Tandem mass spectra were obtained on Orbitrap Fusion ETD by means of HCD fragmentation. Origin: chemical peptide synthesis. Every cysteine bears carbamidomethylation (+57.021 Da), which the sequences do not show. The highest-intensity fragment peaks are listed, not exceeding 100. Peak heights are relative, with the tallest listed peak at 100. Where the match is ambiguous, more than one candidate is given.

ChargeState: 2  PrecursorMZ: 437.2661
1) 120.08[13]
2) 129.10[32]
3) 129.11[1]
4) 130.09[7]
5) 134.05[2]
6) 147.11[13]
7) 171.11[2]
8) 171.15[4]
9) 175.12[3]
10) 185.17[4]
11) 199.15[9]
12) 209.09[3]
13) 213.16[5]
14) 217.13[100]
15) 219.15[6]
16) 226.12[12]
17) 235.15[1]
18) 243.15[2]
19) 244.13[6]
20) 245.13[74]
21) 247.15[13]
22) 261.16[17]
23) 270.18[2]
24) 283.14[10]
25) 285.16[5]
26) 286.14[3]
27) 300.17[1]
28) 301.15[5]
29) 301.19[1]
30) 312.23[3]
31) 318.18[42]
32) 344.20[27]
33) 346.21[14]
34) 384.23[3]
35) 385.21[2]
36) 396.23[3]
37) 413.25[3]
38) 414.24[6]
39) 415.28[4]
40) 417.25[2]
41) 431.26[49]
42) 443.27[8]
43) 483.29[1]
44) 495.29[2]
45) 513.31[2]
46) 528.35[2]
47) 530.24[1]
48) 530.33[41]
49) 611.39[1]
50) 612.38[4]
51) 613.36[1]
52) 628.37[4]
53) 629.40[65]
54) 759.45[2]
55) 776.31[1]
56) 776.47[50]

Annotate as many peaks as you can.
y1+ +K	147.11
y2+ +N	261.16
y3+ +G	318.18
y4+ +L	431.26
y5+ +V	530.33
y6+ +V	629.40
y7+ +F	776.47
b2+ +PF	245.13
b3+ +V	344.20
b4+ +V	443.27
y1-H2O+	129.10
y1-NH3+	130.09
y2-H2O+	243.15
y2-NH3+	244.13
y3-H2O+	300.17
y3-NH3+	301.15
y4-H2O+	413.25
y4-NH3+	414.24
y5-NH3+	513.31
y6-NH3+	612.38
y7-NH3+	759.45
a2+	217.13
int(LG)	171.11
int(VV-CO)	171.15
int(VL-CO)	185.17
int(VV)	199.15
int(VL)	213.16
int(FV-CO)	219.15
int(FV)	247.15
int(VLG)	270.18
int(LGN)	285.16
int(VVL)	312.23
int(FVV)	346.21
int(VLGN)	384.23
Imm-F	120.08

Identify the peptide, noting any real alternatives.
PFVVLGNK
P(correct): 0.99